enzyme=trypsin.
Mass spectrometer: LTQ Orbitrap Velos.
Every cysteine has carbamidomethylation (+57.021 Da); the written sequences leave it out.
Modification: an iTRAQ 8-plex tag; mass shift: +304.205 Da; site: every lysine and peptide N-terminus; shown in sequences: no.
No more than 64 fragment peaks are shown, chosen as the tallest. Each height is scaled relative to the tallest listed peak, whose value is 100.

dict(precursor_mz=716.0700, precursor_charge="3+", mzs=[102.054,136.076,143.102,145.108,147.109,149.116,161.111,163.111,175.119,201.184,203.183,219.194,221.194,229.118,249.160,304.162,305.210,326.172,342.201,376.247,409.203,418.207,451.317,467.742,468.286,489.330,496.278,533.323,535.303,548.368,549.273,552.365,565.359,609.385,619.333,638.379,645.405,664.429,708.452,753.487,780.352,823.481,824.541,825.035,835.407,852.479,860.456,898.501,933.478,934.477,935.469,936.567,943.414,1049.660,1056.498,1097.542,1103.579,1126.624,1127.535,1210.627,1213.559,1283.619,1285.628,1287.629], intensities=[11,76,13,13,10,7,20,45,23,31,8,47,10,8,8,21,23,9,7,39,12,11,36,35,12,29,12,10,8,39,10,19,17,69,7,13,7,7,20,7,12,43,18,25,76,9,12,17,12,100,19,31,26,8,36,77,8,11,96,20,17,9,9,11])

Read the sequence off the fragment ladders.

Since the precursor at m/z 716.0700 has charge 3+, its neutral mass is 2145.188 Da.

From a start of water plus a proton (19.018), the y ions read from the C-terminal end:
y1 451.317: +432.299 = K(+304.21)
y2 552.365: +101.048 = T
y3 609.385: +57.020 = G
y4 708.452: +99.067 = V
y5 823.481: +115.029 = D
y6 936.567: +113.086 = L/I
y7 1049.660: +113.093 = L/I
Subtract the last y ion from the whole peptide (MH+): 1096.54 = an unresolved gap

b series (read from the N-terminus; start 1.007, a proton):
b ion 619.333: +618.326 = tentatively Q + W, after taking off the terminal +304.21, order unknown
b ion 835.407: +216.074 = tentatively D + T, or E + S, order unknown
b ion 934.477: +99.070 = V
b ion 1097.542: +163.065 = Y
b ion 1210.627: +113.085 = L/I

From these steps alone: (618.326 Da)(216.074 Da)VYLLDVGTK. L is written for L/I.

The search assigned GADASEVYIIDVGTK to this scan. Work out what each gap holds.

618.326 Da is [iTRAQ8plex]-GADA, whose residues add up to 618.328.
216.074 Da is SE, whose residues add up to 216.075.
Peptide mass: 2145.178 Da (calculated).

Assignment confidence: 99%
Fragment assignments: 102.05 is immonium E | 136.08 is immonium Y | 305.21 is intact tag | 342.20 is int. IID | 451.32 is y1 | 552.37 is y2 | 609.39 is y3 | 619.33 is b4 | 708.45 is y4 | 823.48 is y5 | 835.41 is b6 | 934.48 is b7 | 936.57 is y6 | 1049.66 is y7 | 1097.54 is b8 | 1210.63 is b9